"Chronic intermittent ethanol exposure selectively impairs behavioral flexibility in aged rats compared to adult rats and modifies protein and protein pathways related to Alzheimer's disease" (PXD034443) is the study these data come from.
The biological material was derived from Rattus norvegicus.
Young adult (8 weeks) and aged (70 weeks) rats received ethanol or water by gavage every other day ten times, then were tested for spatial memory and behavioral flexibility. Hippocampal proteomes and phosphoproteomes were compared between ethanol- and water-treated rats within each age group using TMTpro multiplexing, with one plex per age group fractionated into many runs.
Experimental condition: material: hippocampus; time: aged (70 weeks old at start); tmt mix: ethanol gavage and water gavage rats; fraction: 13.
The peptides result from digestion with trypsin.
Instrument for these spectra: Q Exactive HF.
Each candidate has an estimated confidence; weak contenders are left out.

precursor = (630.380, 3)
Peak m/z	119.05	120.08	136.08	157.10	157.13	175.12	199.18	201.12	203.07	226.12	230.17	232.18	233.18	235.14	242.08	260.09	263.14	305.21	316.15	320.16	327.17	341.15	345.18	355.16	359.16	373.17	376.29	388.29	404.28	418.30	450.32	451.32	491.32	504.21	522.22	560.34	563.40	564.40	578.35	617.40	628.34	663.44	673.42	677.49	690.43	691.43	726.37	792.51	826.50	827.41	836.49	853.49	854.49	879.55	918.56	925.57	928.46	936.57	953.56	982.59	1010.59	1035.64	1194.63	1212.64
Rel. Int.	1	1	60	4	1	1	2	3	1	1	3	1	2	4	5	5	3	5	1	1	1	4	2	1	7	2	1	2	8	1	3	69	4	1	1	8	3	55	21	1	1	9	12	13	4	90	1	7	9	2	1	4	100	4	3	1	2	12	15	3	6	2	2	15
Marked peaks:
451.32  y1+ +K(+304.21)
564.40  y2+ +L
677.49  y3+ +L
792.51  y4+ +D
879.55  y5+ +S
936.57  y6+ +G
1035.64  y7+ +V
404.28  b1+ +(+304.21)-V
491.32  b2+ +S
578.35  b3+ +S
691.43  b4+ +L
854.49  b5+ +Y
953.56  b6+ +V
1010.59  b7+ +G
1212.64  b9+ +SD
918.56  y6-H2O+
560.34  b3-H2O+
673.42  b4-H2O+
836.49  b5-H2O+
1194.63  b9-H2O+
376.29  a1+
663.44  a4+
826.50  a5+
925.57  a6+
982.59  a7+
157.10  int. VG
201.12  int. SL
203.07  int. SD
235.14  int. YV-CO
242.08  int. GSD-H2O
260.09  int. GSD
263.14  int. YV
316.15  int. SDL
320.16  int. YVG
359.16  int. VGSD
373.17  int. GSDL
136.08  Y immonium
305.21  tag ion
Best hit: (+304.21)-VSSLYVGSDLLK(+304.21) (confident, 99%)
PTMs: a TMTpro tag on the N-terminus and a TMTpro tag on K12
Elemental formula: C74[13C]14H147N15[15N]4O25
Monoisotopic mass: 1888.1167 Da
Protein: Plexin-B2 (Plxnb2, A6K7K6)
Residues: 699-710
Species: Rattus norvegicus